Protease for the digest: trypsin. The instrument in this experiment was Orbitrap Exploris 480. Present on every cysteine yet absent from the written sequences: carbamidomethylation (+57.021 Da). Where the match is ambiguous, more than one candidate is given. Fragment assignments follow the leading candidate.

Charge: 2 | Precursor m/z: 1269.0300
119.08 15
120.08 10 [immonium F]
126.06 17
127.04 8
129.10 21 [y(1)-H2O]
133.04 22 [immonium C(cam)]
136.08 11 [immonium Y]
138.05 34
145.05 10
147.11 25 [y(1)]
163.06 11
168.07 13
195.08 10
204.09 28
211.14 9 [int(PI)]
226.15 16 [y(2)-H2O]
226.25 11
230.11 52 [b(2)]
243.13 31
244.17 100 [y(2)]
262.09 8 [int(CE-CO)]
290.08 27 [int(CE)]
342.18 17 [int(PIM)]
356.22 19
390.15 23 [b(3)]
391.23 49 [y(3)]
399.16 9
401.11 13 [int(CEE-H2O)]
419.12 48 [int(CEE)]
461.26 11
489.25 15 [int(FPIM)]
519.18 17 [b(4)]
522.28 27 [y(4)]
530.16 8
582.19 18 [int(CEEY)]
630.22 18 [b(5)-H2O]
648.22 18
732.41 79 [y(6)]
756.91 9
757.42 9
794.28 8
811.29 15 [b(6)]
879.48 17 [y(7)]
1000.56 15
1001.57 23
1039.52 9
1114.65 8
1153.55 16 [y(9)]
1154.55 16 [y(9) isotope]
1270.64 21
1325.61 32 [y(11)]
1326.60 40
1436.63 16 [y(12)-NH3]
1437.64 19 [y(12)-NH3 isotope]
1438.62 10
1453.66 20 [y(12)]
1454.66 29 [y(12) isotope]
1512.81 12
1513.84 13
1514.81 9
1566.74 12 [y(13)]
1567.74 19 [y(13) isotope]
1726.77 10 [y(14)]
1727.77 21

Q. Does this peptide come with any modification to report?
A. No reportable modification.

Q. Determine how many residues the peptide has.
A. Residue count: 20.

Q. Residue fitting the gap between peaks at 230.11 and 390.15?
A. The interval measures 160.04 and matches cysteine (C) with carbamidomethylation, residue mass 160.03.

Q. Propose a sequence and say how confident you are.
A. TQCEEYCIQGDNCFPIMFPK
Estimated confidence: 99%

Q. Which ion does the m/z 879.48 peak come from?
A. At m/z 879.48 the ion is y(7), which denotes the last 7 residues (FPIMFPK), charge 1+.

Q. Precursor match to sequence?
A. The expected m/z is 1269.0338, making the error -3.0 ppm.

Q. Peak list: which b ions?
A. b2, b3, b4 and b6.

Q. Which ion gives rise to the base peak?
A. Identity of m/z 244.17: y(2) - the last 2 residues (PK), charge 1+.